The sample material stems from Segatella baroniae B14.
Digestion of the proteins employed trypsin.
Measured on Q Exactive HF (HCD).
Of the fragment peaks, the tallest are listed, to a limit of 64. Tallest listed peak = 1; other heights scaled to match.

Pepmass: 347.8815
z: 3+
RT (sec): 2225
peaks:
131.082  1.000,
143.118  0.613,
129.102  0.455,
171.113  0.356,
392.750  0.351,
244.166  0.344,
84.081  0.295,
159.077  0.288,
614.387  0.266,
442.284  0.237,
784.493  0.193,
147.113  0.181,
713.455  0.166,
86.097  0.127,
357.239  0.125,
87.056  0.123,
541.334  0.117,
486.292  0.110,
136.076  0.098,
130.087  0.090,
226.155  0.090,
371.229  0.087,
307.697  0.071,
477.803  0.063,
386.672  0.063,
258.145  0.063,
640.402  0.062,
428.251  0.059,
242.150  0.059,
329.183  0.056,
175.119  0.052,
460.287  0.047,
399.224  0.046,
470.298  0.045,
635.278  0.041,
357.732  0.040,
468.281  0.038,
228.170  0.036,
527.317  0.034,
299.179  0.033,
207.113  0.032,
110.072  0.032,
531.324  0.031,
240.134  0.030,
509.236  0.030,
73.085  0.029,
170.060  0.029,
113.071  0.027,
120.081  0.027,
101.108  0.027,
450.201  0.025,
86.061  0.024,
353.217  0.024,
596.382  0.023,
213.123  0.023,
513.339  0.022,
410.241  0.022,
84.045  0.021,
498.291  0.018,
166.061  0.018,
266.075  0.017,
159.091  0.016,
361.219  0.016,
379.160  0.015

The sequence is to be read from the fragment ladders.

Precursor: m/z 347.8815; charge: 3+; neutral mass: 1040.623 Da.

Reading from the C-terminal end, the y series starts at water plus a proton (19.018):
y1 147.113: +128.095 = K
y2 244.166: +97.053 = P
y4 486.292: +242.126 = a mass that would fit E + L/I, or K + N
y5 614.387: +128.095 = K
y6 713.455: +99.068 = V
y7 784.493: +71.038 = A
Difference between MH+ and the last y ion: 257.14 = a mass that would fit E + K, or R + T

b ladder from the N-terminus, baseline proton = 1.007:
b2 159.077: +158.070 = a mass that would fit A + S, or G + T
b3 258.145: +99.068 = V
b4 329.183: +71.038 = A
b5 428.251: +99.068 = V

What the steps support is [gap 158.070]VAVK[gap 242.126]PK; they leave the rest open.

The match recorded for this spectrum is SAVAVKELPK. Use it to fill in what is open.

158.070 = SA (calculated 158.069)
242.126 = EL (calculated 242.127)
Whole peptide: calculated 1040.623 Da, measured 1040.623.

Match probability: 99%
Explained peaks: {"a2": 131.082, "internal AV-CO": 143.118, "y1-H2O": 129.102, "internal AV": 171.113, "y7 2+": 392.750, "y2": 244.166, "imm. K-NH3": 84.081, "b2": 159.077, "y5": 614.387, "y8 2+": 442.284, "y7": 784.493, "y1": 147.113, "y6": 713.455, "imm. L/I": 86.097, "y4": 486.292, "y1-NH3": 130.087, "y2-H2O": 226.155, "internal KEL": 371.229, "y5 2+": 307.697, "y9 2+": 477.803, "b3": 258.145, "b5": 428.251, "internal AVA": 242.150, "b4": 329.183, "internal VKEL": 470.298, "y4-H2O": 468.281, "internal VK": 228.170, "b3-H2O": 240.134, "imm. K": 101.108, "internal KEL-H2O": 353.217, "y5-H2O": 596.382, "b5-H2O": 410.241, "imm. E-H2O": 84.045}